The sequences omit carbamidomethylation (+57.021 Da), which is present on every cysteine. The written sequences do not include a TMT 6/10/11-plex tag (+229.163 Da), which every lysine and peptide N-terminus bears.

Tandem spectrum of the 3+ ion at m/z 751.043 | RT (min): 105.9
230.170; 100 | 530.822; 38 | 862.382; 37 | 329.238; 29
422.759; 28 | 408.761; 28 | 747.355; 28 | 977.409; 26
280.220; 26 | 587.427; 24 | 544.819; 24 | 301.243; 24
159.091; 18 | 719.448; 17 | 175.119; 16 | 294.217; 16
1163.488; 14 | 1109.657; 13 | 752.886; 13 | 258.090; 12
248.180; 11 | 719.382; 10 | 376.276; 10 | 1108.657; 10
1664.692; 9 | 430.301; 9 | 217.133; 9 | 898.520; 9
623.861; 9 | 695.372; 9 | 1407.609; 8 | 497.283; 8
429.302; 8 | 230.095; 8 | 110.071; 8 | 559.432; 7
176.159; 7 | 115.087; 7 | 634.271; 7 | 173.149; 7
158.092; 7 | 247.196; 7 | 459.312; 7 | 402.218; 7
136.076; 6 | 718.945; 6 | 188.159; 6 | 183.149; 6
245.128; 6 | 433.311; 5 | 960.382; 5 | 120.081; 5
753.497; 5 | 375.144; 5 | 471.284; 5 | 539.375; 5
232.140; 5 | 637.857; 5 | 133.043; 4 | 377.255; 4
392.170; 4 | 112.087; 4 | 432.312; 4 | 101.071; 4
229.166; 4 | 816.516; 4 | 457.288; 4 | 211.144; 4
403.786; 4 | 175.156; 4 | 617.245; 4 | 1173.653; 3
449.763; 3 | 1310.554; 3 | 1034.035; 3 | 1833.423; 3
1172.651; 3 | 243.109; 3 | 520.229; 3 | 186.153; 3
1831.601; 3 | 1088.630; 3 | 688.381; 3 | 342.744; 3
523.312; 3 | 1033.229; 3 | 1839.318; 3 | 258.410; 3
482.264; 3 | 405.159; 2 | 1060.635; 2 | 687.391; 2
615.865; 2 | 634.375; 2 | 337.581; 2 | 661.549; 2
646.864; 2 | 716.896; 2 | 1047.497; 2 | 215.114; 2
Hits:
1. KPCPFWN[Deamidated]DINQCGR (0.99)
Elemental formula: C93[13C]8H153N25[15N]2O27S2 | Calculated mass: 2250.1080 Da | Explained intensity: 50% | Source protein: ERO1-like protein alpha (Ero1a, Q8R180) | Position in protein: 83-96 | Protein's organism: Mus musculus | Neutral mass: 2250.107 Da
Assignments: intact tag (230.170), y7 (862.382), b3++ (422.759), y6 (747.355), y8 (977.409), b1 (587.427), b5++ (544.819), Imm-W (159.091), y1 (175.119), b1++ (294.217), y9 (1163.488), b8++ (752.886), y13 (1664.692), b7++ (695.372), y11 (1407.609), a1 (559.432), y5 (634.271), y1-NH3 (158.092), y8-NH3 (960.382), Imm-F (120.081), y3-NH3 (375.144), b4++ (471.284), y2 (232.140), b6++ (637.857), Imm-C(cam) (133.043), y3 (392.170), Imm-R-NH3 (112.087), Imm-Q (101.071), a3 (816.516), y5-NH3 (617.245), y10 (1310.554), y4 (520.229), b5 (1088.630), b2++ (342.744), int CPF (405.159), a5 (1060.635), y2-NH3 (215.114)

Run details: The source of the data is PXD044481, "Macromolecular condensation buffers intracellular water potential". Origin (species): Mus musculus. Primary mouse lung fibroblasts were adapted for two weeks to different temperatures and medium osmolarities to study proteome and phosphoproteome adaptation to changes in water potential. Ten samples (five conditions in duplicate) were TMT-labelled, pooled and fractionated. Conditions of this sample: material: primary lung fibroblasts; tmt channels: control, hypoosmotic, hyperosmotic, low temperature, high temperature (duplicates) mixed in one run. The digest was prepared with trypsin. The instrument was Q Exactive, and the fragmentation method was HCD.